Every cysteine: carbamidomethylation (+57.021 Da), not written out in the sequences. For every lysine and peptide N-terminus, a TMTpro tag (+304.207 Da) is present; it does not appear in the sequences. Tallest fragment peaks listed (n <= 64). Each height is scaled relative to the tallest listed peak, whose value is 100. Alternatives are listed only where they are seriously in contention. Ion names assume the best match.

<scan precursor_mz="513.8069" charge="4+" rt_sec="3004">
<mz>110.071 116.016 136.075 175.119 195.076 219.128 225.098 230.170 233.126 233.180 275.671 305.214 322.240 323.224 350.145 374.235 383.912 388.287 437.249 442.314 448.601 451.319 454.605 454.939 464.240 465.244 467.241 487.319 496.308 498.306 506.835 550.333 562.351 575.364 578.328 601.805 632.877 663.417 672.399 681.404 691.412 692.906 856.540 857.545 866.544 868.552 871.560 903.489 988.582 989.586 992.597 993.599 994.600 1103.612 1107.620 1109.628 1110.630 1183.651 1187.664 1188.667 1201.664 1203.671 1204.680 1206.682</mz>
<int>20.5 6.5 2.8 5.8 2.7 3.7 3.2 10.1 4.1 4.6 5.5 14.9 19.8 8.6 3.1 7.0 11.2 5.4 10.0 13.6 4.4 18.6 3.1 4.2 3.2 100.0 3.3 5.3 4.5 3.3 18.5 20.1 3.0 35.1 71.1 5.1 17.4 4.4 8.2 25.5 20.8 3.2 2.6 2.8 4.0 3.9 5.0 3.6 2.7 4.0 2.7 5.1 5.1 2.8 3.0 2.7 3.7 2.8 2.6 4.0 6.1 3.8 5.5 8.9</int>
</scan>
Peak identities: {"451.319": "y1", "442.314": "y2^2+", "506.835": "y3^2+", "575.364": "y4^2+", "383.912": "y4^3+", "632.877": "y5^2+", "681.404": "y6^2+", "454.605": "y6^3+", "465.244": "b1", "578.328": "b2", "691.412": "b3", "903.489": "b5", "672.399": "y6-H2O^2+", "437.249": "a1", "550.333": "a2", "663.417": "a3", "350.145": "int(PN(deam)H)", "562.351": "int(EK)", "110.071": "imm(H)", "305.214": "intact tag", "454.939": "y6^3+ isotope"}
Top candidate: CIIPN(deam)HEKK
Reliability: near certain, 99%
Alternative assignments: none
Modified residues: deamidation on N5; Formula: C73[13C]21H157N17[15N]6O24S; Intensity explained: 67%; Backbone bonds with an ion: 8 of 8; Source protein: Myosin-9 (MYH9, P35579); Organism: Homo sapiens; Measured neutral mass: 2051.198 Da; Order not fixed by the main ion series: none

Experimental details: Sample origin: Homo sapiens. The peptides come from proteins digested with trypsin. Instrument: Orbitrap Exploris 480, HCD.